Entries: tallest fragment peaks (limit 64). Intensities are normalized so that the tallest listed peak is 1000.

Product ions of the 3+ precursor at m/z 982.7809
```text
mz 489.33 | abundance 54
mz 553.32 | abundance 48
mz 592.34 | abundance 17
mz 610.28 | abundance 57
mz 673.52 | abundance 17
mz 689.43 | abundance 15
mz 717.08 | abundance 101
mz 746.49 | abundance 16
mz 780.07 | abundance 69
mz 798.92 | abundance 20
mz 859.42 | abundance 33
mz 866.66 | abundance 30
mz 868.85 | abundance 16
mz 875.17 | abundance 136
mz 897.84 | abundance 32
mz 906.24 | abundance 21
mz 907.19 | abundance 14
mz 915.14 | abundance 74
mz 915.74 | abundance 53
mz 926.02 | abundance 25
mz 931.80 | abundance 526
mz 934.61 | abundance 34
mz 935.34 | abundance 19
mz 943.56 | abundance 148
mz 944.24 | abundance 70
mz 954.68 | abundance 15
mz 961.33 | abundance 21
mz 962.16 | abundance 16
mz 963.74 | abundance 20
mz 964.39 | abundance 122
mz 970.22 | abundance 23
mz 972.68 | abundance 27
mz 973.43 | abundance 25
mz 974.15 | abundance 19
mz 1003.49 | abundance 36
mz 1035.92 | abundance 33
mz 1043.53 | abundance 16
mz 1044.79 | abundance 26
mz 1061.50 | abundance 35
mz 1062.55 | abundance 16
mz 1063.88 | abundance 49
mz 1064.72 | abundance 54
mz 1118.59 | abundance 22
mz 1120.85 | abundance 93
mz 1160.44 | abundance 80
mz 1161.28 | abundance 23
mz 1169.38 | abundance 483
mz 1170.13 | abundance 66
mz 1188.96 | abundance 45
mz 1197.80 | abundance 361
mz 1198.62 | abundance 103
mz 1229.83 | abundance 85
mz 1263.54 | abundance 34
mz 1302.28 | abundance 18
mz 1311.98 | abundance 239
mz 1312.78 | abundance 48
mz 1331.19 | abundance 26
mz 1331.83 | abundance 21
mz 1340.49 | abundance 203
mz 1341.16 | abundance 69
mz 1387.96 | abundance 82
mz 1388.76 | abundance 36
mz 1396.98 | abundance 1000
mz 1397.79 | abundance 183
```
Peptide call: GPP(ox)GPMGPP(ox)GLAGP(ox)P(ox)GESGREGAP(ox)GAEGSP(ox)GR
Chance of being right: 0.65
Other candidates: GP(ox)PGPMGPP(ox)GLAGP(ox)P(ox)GESGREGAP(ox)GAEGSP(ox)GR - 0.20; GPPGPM(ox)GPP(ox)GLAGP(ox)P(ox)GESGREGAP(ox)GAEGSP(ox)GR - 0.05
Protein: Collagen alpha-1(I) chain (COL1A1, P02452)
Peak identities for the first candidate: 1396.98: y30²⁺, 931.80: y30³⁺, 1169.38: y25²⁺, 1197.80: y26²⁺, 1311.98: y28²⁺, 1340.49: y29²⁺, 943.56: y20²⁺, 875.17: y28³⁺, 1120.85: y24²⁺ or b25-H2O²⁺, 1229.83: b27²⁺, 1387.96: y30-H2O²⁺ or y30-NH3²⁺, 1160.44: y25-H2O²⁺ or y25-NH3²⁺, 915.14: y19²⁺, 610.28: b7, 489.33: y5, 553.32: b6, 1061.50: b12, 1118.59: b13, 1062.55: b12 13C

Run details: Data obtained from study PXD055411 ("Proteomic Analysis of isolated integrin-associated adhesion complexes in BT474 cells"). Material from Homo sapiens was analysed. Sample details: strain: BT474; material: isolated integrin-associated adhesion complexes. Measurements were performed with LTQ FT as the instrument. Expect fragment mass errors of up to 0.5 m/z.